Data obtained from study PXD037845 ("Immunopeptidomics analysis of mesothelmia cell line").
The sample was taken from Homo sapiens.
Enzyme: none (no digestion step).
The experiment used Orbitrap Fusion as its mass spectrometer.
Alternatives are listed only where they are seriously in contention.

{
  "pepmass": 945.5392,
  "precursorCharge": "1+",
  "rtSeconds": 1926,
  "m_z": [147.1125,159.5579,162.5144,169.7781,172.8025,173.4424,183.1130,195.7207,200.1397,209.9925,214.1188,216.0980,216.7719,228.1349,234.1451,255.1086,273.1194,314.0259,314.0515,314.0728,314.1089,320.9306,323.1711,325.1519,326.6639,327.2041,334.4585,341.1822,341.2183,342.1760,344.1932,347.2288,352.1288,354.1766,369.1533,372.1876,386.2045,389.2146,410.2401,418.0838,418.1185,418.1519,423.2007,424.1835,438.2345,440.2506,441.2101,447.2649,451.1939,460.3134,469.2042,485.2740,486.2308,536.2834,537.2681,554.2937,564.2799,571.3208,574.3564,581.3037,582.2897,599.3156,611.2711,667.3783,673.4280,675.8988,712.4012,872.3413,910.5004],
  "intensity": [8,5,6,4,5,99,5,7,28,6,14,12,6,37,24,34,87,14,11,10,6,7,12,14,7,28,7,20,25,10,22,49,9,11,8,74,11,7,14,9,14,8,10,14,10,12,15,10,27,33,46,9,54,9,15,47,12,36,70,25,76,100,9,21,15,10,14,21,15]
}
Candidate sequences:
1. GSQVNILSK: very strong
Modified residues: none
Calculated mass: 944.5291 Da
Cleavages seen: 6 of 8
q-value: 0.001
Organism: Homo sapiens
Precursor neutral mass: 944.532 Da
Residues the ladder does not order: G1-Q3
Fragment matches: [(147.1125, "y1+"), (200.1397, "int. QV-CO"), (214.1188, "int. VN"), (216.0980, "int. SQ"), (228.1349, "int. QV"), (234.1451, "y2+"), (273.1194, "b3+"), (327.2041, "int. VNI"), (341.2183, "int. NIL"), (342.1760, "int. QVN"), (344.1932, "a4+"), (347.2288, "y3+"), (354.1766, "b4-H2O+"), (372.1876, "b4+"), (460.3134, "y4+"), (469.2042, "b5-NH3+"), (486.2308, "b5+"), (571.3208, "a6+"), (574.3564, "y5+"), (581.3037, "b6-H2O+"), (582.2897, "b6-NH3+"), (599.3156, "b6+"), (673.4280, "y6+"), (712.4012, "b7+")]